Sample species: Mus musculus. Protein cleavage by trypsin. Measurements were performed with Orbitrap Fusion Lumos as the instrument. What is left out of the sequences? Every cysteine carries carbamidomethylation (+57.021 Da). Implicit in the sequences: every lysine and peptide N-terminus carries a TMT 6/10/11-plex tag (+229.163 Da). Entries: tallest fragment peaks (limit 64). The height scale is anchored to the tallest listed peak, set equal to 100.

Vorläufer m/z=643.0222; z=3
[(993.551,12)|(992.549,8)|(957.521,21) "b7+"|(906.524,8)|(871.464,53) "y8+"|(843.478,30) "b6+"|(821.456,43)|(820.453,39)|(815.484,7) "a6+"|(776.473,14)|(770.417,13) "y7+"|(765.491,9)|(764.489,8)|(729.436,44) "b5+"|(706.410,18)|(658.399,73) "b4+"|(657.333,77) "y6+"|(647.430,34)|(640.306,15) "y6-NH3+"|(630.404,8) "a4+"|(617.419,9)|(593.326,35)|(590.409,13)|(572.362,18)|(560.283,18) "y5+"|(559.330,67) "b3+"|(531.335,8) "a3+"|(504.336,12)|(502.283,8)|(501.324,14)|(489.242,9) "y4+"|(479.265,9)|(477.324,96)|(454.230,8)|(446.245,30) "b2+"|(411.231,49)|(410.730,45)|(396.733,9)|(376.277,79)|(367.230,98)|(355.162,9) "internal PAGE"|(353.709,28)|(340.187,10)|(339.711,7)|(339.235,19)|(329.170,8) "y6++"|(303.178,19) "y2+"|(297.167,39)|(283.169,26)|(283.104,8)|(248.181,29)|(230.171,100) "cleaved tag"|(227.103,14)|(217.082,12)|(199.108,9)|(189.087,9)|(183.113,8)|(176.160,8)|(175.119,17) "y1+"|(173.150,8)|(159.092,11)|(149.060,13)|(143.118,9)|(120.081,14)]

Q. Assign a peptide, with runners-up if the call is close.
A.
* SELVANNVTLPAGEQR (near certain, 99%)

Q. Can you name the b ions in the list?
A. b2, b3, b4, b5, b6 and b7.

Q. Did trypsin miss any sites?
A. No missed cleavages.

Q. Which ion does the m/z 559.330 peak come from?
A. m/z 559.330 corresponds to b3+, i.e. the first 3 residues (SEL), charge 1+.

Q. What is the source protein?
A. Lamina-associated polypeptide 2, isoforms alpha/zeta (Tmpo, Q61033), residues 18 to 33.